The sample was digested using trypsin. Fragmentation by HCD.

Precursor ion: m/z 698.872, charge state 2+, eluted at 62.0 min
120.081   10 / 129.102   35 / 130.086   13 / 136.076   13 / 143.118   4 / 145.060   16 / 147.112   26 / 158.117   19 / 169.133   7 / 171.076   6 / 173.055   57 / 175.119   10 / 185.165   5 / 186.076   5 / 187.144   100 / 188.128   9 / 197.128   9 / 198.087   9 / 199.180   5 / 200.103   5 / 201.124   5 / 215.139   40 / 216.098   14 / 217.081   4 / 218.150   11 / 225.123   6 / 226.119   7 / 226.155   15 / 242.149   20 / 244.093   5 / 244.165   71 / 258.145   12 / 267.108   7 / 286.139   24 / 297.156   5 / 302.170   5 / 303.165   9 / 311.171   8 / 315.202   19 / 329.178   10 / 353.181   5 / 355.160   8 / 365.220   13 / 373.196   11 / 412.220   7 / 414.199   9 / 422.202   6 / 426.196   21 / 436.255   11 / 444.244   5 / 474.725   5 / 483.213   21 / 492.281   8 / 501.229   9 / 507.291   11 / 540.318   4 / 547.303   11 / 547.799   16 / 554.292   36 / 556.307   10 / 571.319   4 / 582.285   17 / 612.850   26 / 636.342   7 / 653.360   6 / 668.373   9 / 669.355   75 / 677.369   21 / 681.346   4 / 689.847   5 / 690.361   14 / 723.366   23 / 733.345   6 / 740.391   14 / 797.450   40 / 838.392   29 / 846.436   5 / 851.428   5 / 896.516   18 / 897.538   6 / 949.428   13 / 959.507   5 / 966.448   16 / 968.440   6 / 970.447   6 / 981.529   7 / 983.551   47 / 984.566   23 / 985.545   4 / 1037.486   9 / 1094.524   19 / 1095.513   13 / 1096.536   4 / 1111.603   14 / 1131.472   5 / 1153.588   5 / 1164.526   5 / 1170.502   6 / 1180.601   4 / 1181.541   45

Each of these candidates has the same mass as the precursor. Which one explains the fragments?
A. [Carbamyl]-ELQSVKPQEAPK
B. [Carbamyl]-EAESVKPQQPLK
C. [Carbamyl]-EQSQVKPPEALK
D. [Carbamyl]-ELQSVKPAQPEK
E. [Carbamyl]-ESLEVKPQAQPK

Candidate A. Per candidate, the matched b and y ions number 17 for A, 4 for B, 3 for C, 13 for D and 7 for E.

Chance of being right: 99%
Explained peaks: y1 at 147.112; y2 at 244.165; y3 at 315.202; y4 at 444.244; y6 at 669.355; y7 at 797.450; y8 at 896.516; y9 at 983.551; y9++ at 492.281; y10 at 1111.603; y10++ at 556.307; y11++ at 612.850; b1 at 173.055; b2 at 286.139; b3 at 414.199; b4 at 501.229; b10 at 1153.588; y1-H2O at 129.102; y1-NH3 at 130.086; y2-H2O at 226.155; y5-H2O at 554.292; y10-H2O++ at 547.303; y10-NH3++ at 547.799; b4-H2O at 483.213; b5-H2O at 582.285; a1 at 145.060; a2 at 258.145; prec-NH3++ at 690.361; internal QS-H2O at 198.087; internal QS at 216.098; internal PQ at 226.119; internal LQ at 242.149; internal PQE at 355.160; internal PQEA at 426.196